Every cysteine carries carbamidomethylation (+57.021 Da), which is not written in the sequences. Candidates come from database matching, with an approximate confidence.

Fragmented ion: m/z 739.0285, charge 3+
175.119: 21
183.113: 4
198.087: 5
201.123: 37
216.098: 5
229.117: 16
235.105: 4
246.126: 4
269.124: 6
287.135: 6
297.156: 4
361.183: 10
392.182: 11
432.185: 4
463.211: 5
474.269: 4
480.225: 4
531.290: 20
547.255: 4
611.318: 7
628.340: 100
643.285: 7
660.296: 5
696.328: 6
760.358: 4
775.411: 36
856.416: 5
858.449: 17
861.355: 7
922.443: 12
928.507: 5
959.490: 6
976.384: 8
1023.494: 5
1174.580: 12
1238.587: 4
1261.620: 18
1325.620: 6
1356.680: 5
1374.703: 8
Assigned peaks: 175.12 y1 +R; 361.18 y3 +AD; 474.27 y4 +I; 531.29 y5 +G; 628.34 y6 +P; 775.41 y7 +F; 922.44 y8 +M[+15.9949]; 1023.49 y9 +T; 1238.59 y12 +GGT; 1325.62 y13 +S; 229.12 b2 +DL; 392.18 b3 +Y; 611.32 y6-NH3; 858.45 y8-CH4SO; 1261.62 y13-CH4SO; 1374.70 y14-CH4SO; 660.30 b6-H2O; 760.36 b7-NH3; 959.49 b9-H2O; 1174.58 b12-H2O; 201.12 a2; 198.09 internal-NT-H2O; 216.10 internal-NT; 269.12 internal-ANT-H2O; 287.14 internal-ANT
Peptide call: DLYANTVLSGGTTM[+15.9949]FPGIADR
Chance of being right: 99%
Alternative assignments: none in contention
Elemental formula: C96H151N25O33S
Mass error: +0.4 ppm
Bonds covered: 12 of 20
From protein: Actin-2 (P53471)
Position in protein: 293-313
Neutral mass: 2214.064 Da
Residues whose order the peaks leave open: D1-L2, A4-L8, G10-T12, A19-D20

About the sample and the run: organism=Schistosoma mansoni. Experimental condition: material: male head; time: adult, 45 days after mouse infection; sex: male. Cleaved with trypsin.